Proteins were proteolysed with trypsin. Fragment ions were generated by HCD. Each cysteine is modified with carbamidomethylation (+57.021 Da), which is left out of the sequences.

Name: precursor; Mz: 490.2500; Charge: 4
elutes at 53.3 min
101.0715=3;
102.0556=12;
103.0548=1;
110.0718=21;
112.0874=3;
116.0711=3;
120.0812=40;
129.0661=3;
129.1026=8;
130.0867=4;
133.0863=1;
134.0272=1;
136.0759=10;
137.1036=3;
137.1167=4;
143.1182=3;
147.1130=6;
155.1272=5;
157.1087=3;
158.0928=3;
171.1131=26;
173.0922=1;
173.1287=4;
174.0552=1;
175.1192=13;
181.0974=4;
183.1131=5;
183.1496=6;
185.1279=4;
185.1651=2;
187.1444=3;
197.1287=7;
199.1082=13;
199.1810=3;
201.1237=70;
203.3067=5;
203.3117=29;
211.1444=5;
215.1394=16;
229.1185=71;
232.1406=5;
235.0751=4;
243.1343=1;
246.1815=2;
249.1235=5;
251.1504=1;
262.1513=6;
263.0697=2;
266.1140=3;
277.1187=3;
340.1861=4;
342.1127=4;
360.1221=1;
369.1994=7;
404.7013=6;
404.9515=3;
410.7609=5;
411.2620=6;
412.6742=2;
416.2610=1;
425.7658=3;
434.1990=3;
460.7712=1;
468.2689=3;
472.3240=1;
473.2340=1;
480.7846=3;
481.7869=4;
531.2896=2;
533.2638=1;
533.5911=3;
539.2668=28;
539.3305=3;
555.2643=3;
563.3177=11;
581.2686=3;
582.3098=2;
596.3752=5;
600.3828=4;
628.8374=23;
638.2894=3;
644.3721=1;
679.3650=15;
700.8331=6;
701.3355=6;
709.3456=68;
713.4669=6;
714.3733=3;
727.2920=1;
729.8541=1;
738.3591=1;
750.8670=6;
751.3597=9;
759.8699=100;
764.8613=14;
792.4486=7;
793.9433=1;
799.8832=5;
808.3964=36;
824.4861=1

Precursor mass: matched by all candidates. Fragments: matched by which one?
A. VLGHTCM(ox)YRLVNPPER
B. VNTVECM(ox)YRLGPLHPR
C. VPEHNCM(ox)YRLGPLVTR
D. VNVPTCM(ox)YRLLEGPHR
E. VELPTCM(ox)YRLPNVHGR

Answer: E, VELPTCM(ox)YRLPNVHGR. Matches (b and y ions) = 1 for A, 1 for B, 2 for C, 1 for D and 9 for E.

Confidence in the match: 99%
Assigned peaks:
- 102.0556: imm. E
- 110.0718: imm. H
- 112.0874: imm. R-17
- 136.0759: imm. Y
- 157.1087: y1-18
- 158.0928: y1-17
- 175.1192: y1
- 201.1237: a2
- 229.1185: b2
- 232.1406: y2
- 340.1861: y6^2+
- 369.1994: y3
- 404.9515: y13^4+
- 468.2689: y4
- 582.3098: y5
- 679.3650: y6
- 701.3355: y11-17^2+
- 751.3597: y12-18^2+
- 792.4486: y7
- 799.8832: y13-18^2+